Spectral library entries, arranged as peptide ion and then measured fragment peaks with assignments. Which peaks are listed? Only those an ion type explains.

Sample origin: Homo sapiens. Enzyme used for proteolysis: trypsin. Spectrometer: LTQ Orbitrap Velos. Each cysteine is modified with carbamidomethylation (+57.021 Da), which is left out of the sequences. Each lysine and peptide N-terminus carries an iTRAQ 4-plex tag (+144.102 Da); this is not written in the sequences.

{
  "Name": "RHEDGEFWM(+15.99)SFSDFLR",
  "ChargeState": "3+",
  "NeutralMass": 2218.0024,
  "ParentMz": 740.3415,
  "mass": [159.092,120.081,434.705,871.431,508.240,637.330,435.272,868.403,682.341,784.398,175.119,110.071,145.107,601.279,954.468,550.298,674.796,1015.472,341.674,840.410,567.314,853.420,427.214,987.475],
  "height": [100,66,65,53,49,47,41,33,32,30,25,21,18,17,17,15,10,9,7,7,6,6,6,6],
  "ann": ["imm(W)","imm(F)","b6^2","y7","b7^2","y5","y3","b6","b4","y6","y1","imm(H)","tag ion","b8^2","y8-CH4SO","y4","b9^2","b7","b4^2","a6","b3","y7-H2O","y7-H2O^2","a7"]
}
Estimated confidence: very strong, 99%

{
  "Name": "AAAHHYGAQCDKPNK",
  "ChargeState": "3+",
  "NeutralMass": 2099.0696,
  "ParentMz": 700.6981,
  "mass": [387.760,495.282,502.314,358.222,774.511,467.287,734.881,803.409,110.071,653.348,291.216,632.342,287.185,695.026,145.108,604.346,1326.585,1305.689,316.674,795.405,426.717,871.938,216.147,800.397,694.697,799.897,330.226,405.260],
  "height": [100,90,89,70,67,65,60,57,48,41,36,33,27,27,26,22,18,17,17,17,15,15,14,12,11,10,9,9],
  "ann": ["y4^2","b4","y3","b3","y4","a4","y10^2","y11^2","imm(H)","y9^2","y1","b5","b2","p-NH3^3","tag ion","a5","b11","y9","b5^2","b6","b7^2","y12^2","b1","b12^2 13C","p-H2O^3","b12^2","a3","y2"]
}
Estimated confidence: very strong, 99%

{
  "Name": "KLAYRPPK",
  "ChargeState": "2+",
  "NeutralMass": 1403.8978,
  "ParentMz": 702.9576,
  "mass": [485.322,291.216,388.269,145.108,988.611,875.524,601.430,624.397,417.308,530.393,903.569,694.446,467.312,804.486,764.498,641.424,736.499,502.399,452.287],
  "height": [100,54,41,25,24,19,18,15,14,14,13,11,10,9,9,8,8,8,7],
  "ann": ["y3","y1","y2","tag ion","y7","y6","b3","y4-NH3","b1","b2","b5-NH3","p-NH3^2","y3-H2O","y5","b4","y4","a4","a2","b5-NH3^2"]
}
Estimated confidence: very strong, 99%

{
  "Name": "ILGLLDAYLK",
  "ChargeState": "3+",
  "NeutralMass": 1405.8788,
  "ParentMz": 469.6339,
  "mass": [291.215,136.076,541.383,404.299,769.495,428.300,567.362,513.389,145.107,638.400,258.194,654.471,229.118,840.532,753.423,230.198,639.412],
  "height": [100,91,73,61,48,44,34,26,22,14,13,10,9,9,8,6,4],
  "ann": ["y1","imm(Y)","b4","y2","b6","b3","y3","a4","tag ion","y4","b1","b5","int. LD","b7","y5","a1","y4 13C"]
}
Estimated confidence: very strong, 99%